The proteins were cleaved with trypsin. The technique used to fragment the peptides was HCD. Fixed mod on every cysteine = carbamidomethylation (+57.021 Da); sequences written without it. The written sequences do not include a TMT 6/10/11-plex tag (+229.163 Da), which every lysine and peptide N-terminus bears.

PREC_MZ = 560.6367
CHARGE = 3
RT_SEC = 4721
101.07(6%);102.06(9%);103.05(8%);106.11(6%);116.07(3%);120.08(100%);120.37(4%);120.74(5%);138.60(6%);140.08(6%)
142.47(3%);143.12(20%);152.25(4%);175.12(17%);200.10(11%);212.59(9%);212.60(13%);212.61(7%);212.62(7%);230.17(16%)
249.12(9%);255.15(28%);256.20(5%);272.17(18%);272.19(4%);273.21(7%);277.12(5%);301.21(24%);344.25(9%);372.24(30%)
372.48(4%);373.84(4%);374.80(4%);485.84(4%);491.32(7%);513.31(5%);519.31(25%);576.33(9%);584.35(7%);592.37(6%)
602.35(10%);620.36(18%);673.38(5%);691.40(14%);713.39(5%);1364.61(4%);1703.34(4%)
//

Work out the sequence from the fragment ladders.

Precursor neutral mass is 1678.888 Da (m/z 560.6367, charge state 3+).

y ladder, starting at 19.018 for water plus a proton, read from the C-terminus:
y1 175.12: +156.10 = R
y2 272.17: +97.05 = P
y4 513.31: +241.14 = a gap (could be L/I + Q, in either order)
y5 584.35: +71.04 = A
y6 713.39: +129.04 = E
From the last y ion up to MH+: 966.51 = residues left unassigned

The b series is read from the N-terminus and starts from a proton (1.007):
b1 301.21: +300.20 = A with the terminal +229.16
b2 372.24: +71.03 = A
b3 519.31: +147.07 = F
b4 620.36: +101.05 = T
b5 691.40: +71.04 = A

Across the two ladders, b 691.40 to the complement of y 713.39: 276.11 = a gap (could be E + F, in either order)

These steps get as far as AAFTA(276.11 Da)EA(241.14 Da)PR, leaving the gaps open.

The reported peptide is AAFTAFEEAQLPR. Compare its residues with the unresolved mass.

FE weighs 276.111, for the gap of 276.11.
QL weighs 241.143, for the gap of 241.14.
Calculated mass 1678.888 Da; observed 1678.888 Da.

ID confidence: very strong, 99%
Peak assignments: y1 = 175.12, y2 = 272.17, y4 = 513.31, y5 = 584.35, y6 = 713.39, b1 = 301.21, b2 = 372.24, b3 = 519.31, b4 = 620.36, b5 = 691.40, y2-17 = 255.15, b4-18 = 602.35, b5-18 = 673.38, a1 = 273.21, a2 = 344.25, a3 = 491.32, a4 = 592.37, internal AQ = 200.10, internal FT = 249.12, internal FE = 277.12, immonium Q = 101.07, immonium E = 102.06, immonium F = 120.08, cleaved tag = 230.17